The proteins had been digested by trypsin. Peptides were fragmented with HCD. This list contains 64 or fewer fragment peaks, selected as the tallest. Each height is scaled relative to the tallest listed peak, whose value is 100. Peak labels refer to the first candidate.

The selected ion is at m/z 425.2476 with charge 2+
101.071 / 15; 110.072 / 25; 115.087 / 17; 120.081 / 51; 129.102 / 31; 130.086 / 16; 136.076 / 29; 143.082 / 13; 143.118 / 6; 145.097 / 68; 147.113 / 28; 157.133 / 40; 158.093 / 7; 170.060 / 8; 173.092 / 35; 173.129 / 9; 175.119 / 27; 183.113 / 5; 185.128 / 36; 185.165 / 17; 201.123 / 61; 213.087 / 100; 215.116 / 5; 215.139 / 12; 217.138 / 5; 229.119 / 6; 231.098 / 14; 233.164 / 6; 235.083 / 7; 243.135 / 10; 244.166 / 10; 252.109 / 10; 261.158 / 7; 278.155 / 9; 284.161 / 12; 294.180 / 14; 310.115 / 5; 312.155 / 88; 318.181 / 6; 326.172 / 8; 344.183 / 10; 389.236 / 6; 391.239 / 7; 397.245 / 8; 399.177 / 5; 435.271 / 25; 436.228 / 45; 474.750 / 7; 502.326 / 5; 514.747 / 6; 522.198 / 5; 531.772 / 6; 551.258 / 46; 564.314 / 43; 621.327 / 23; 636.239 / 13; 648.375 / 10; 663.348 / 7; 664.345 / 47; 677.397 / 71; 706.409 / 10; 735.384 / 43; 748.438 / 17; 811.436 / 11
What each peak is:
175.119 y1 +R
435.271 y3 +FI
564.314 y4 +E
677.397 y5 +L
748.438 y6 +A
173.092 b2 +TA
158.093 y1-NH3
145.097 a2
120.081 imm F
Likeliest peptide: TALEFIR (prob. 0.99)
Calculated mass: 848.4756 Da
Cleavages seen: 5 of 6
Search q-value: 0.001
Precursor neutral mass: 848.481 Da